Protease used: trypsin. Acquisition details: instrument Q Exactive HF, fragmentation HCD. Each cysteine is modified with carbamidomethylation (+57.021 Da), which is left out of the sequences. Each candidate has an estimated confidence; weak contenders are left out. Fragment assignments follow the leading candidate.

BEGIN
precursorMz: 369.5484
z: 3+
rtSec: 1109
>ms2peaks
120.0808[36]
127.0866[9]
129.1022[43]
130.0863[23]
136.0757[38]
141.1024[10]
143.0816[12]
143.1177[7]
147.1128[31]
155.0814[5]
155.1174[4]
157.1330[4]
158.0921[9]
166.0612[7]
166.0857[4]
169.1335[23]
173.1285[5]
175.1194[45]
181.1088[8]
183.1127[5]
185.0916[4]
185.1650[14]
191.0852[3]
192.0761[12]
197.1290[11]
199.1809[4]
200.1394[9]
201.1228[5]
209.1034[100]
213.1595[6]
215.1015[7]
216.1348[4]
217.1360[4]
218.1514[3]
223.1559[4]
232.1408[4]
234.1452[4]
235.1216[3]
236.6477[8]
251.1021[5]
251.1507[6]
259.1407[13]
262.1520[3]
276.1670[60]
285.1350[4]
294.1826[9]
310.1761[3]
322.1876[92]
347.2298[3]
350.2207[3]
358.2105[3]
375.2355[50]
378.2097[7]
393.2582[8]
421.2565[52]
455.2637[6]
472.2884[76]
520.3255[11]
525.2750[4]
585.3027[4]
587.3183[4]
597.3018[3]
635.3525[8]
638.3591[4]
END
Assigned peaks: 209.1034 is b2, 322.1876 is b3, 472.2884 is y4, 276.1670 is y2, 421.2565 is b4, 375.2355 is y3, 175.1194 is y1, 169.1335 is int PV-CO, 185.1650 is int IV-CO, 259.1407 is y2-NH3, 197.1290 is int PV, 520.3255 is b5, 158.0921 is y1-NH3, 181.1088 is a2, 393.2582 is a4, 236.6477 is y4++, 635.3525 is b6, 215.1015 is int VD, 251.1507 is int HI, 213.1595 is int IV, 455.2637 is y4-NH3, 201.1228 is int VT, 173.1285 is int VT-CO, 183.1127 is int VT-H2O, 223.1559 is int HI-CO, 587.3183 is y5, 358.2105 is y3-NH3, 350.2207 is int HIV
Proposed peptide: AHIVVDPVTR [99%]
Modified residues: none
Monoisotopic mass: 1105.6244 Da
Matched intensity: 65%
Backbone bonds with an ion: 8 of 9
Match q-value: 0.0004